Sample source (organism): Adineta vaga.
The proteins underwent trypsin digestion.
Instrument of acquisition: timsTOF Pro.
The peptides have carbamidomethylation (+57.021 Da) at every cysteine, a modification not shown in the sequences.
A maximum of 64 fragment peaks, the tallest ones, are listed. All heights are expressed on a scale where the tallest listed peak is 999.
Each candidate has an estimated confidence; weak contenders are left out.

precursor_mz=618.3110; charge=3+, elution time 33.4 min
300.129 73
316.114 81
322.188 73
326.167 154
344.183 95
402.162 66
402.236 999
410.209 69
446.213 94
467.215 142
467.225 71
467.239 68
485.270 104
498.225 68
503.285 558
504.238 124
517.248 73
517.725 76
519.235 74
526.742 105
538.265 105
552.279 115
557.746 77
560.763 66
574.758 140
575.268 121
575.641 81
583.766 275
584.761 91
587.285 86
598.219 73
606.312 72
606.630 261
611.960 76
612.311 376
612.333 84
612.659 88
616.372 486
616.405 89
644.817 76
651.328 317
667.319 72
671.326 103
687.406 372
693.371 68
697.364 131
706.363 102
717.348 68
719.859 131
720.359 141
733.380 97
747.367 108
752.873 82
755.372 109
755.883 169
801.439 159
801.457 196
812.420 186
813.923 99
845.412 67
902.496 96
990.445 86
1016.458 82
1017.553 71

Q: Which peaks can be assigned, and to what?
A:
  322.188 internal IAH
  326.167 b3-H2O
  344.183 b3
  402.162 internal DTNA
  402.236 y4
  467.215 b8-H2O²⁺
  485.270 y5-H2O
  503.285 y5
  526.742 b9²⁺
  552.279 b5
  574.758 b10-H2O²⁺
  583.766 b10²⁺
  612.311 precursor-H2O³⁺
  616.372 y6
  651.328 y12²⁺
  667.319 b12-NH3²⁺
  671.326 b6-H2O
  687.406 y7
  717.348 b13-H2O²⁺
  719.859 y13²⁺
  720.359 y13²⁺+i
  755.372 y14²⁺
  801.439 y8
  845.412 b16-NH3²⁺
  902.496 y9

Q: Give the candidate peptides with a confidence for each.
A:
1) ETIAHHFDTNAITPGTK, 99%

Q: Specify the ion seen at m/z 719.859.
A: That's y13²⁺ at m/z 719.859, in other words the last 13 residues (HHFDTNAITPGTK), charge 2+.

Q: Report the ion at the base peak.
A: That's y4 at m/z 402.236, in other words the last 4 residues (PGTK), charge 1+.